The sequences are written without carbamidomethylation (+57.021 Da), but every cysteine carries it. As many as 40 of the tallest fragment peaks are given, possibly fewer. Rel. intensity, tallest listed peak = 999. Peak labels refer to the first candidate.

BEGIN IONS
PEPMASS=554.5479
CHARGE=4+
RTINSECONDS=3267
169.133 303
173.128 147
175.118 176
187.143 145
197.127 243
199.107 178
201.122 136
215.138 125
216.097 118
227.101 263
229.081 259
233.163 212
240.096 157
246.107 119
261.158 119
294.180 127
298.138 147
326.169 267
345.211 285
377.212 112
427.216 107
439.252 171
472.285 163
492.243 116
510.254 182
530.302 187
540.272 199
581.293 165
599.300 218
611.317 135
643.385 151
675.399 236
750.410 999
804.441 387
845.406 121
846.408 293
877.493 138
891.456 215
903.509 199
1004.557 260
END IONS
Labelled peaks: 345.211 y3; 675.399 y6; 804.441 y7; 903.509 y8; 1004.557 y9; 197.127 b2; 326.169 b3; 427.216 b4; 599.300 b6; 510.254 b5-H2O; 581.293 b6-H2O; 169.133 a2; 298.138 internal APE
Top candidate: PVETTAPEATTLTVETTKPTK
Assignment confidence: 90%
Alternatives: nothing close
Monoisotopic mass: 2214.1631 Da | Share of listed intensity explained: 36% | Bonds covered: 9 of 20 | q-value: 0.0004 | From protein: VWFD domain-containing protein (A0A671UB16) | Residues: 1260-1280

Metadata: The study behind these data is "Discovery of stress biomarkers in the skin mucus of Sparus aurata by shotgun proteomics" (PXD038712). The sample was sourced from Sparus aurata. Digestion of the proteins employed trypsin. Acquired on Q Exactive.